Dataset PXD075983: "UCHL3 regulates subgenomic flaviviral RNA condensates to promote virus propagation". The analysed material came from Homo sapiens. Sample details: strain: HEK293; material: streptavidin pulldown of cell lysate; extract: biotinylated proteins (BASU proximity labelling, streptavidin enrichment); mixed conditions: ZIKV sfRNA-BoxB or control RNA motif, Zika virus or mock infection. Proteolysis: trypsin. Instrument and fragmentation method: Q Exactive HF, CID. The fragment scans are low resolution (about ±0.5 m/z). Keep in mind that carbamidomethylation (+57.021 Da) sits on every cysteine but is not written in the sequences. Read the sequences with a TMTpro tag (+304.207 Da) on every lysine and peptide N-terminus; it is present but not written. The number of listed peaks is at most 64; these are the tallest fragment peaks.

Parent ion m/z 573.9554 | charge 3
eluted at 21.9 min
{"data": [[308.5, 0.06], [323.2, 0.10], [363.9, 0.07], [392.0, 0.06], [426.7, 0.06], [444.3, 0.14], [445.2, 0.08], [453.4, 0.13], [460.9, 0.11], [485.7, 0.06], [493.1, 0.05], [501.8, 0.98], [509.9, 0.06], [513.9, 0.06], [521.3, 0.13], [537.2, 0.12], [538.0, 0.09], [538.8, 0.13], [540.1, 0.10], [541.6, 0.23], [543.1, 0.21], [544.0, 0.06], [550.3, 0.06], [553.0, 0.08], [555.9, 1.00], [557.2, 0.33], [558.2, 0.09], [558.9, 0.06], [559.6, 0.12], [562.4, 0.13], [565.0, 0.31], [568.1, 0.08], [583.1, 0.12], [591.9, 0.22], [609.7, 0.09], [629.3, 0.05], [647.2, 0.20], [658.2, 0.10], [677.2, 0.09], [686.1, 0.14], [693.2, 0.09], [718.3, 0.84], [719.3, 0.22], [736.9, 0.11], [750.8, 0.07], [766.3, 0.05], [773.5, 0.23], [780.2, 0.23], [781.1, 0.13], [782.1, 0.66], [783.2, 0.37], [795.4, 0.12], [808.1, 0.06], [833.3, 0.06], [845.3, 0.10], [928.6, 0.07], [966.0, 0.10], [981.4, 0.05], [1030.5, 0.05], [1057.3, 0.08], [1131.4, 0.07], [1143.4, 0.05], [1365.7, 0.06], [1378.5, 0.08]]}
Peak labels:
- 444.3: b6++
- 460.9: y9++
- 501.8: b7++
- 537.2: b8++
- 550.3: y5
- 568.1: precursor-H2O+++
- 647.2: y6
- 658.2: b11++ or a3
- 686.1: b3
- 693.2: b12++
- 718.3: y7
- 719.3: y7 iso1
- 773.5: b13++
- 833.3: y8
Ranking:
1. RPQGGSDAPSGACR (prob. 99%)
PTMs: only the fixed ones
Monoisotopic mass: 1718.8443 Da
Error: +0.0 ppm
Explained intensity: 33%
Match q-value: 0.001
Species: Homo sapiens
Residues whose order the peaks leave open: R1-Q3, S10-A12